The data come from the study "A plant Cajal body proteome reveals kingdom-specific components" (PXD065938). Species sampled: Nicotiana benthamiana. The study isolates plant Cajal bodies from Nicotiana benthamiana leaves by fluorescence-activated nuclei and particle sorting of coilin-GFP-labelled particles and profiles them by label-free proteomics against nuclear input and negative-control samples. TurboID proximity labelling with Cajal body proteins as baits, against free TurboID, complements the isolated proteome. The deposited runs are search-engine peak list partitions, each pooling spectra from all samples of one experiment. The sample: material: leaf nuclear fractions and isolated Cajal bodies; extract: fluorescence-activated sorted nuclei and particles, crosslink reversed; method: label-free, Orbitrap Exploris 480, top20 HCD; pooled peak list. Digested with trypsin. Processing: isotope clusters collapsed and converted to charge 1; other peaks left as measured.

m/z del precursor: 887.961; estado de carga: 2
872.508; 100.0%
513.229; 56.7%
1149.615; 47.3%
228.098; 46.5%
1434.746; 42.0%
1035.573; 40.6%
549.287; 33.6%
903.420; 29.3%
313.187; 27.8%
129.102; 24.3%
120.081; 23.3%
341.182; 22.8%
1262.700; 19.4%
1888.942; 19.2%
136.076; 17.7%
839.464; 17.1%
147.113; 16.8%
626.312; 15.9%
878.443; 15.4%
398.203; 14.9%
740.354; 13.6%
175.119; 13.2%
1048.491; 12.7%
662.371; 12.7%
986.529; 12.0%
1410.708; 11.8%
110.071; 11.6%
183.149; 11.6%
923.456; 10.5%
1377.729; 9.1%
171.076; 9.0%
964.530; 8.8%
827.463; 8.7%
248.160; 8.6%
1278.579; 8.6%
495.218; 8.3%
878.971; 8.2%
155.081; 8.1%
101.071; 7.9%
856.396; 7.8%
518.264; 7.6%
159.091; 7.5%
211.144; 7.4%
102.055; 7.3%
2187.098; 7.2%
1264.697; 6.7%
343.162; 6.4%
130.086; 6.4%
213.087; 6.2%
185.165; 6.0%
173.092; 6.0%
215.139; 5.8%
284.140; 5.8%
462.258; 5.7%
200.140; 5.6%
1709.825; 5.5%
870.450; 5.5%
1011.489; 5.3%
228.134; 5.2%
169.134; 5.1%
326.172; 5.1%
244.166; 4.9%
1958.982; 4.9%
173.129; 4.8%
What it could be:
1) [+26.0157]-SGGLGDLNYPLISDVTK	85%
Modified residues: an acetaldehyde adduct on the N-terminus | Calculated monoisotopic mass: 1773.9149 Da | Explained intensity: 68% | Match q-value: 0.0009 | Measured neutral mass: 1773.907 Da
Assigned peaks:
872.508 y8
513.229 b6
1149.615 y10
228.098 b3
1434.746 y13
1035.573 y9
549.287 y5
903.420 b9
313.187 a4
129.102 y1-H2O
341.182 b4
1262.700 y11
136.076 immonium Y
147.113 y1
626.312 b7
398.203 b5
740.354 b8
662.371 y6
183.149 PL-CO internal
1377.729 y12
171.076 b2
248.160 y2
495.218 b6-H2O
211.144 PL internal
343.162 DLN internal
130.086 y1-NH3
462.258 y4
200.140 LN-CO internal
228.134 LN internal